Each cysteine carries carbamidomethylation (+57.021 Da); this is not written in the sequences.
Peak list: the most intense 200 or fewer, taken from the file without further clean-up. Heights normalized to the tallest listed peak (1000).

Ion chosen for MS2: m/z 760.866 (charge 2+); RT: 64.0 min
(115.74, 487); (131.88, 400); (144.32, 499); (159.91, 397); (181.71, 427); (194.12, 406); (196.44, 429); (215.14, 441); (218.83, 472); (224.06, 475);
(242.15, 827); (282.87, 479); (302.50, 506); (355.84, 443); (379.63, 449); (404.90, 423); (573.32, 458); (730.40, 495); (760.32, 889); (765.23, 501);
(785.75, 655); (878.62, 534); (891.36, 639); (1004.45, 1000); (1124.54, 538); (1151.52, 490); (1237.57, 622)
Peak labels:
mz,ion
891.36,y7
1004.45,y8 +L
1151.52,y9 +F
242.15,b2 +LQ
Proposed sequence: LQQFLEEEEEAR (confidence 90%)
Modifications: none
Elemental formula: C65H101N17O25
Cleavages seen: 4 of 11
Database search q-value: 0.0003
Neutral mass: 1519.717 Da
Order not shown by the fragments: L1-Q2, E6-R12

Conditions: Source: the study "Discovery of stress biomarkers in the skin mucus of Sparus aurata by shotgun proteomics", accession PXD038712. Biological source: Sparus aurata. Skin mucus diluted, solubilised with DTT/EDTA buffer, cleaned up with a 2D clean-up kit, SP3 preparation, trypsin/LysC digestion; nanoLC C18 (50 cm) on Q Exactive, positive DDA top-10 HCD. The sample: material: skin mucus; treatment: hypoxia. Cleavage enzyme: trypsin. MS used: Q Exactive.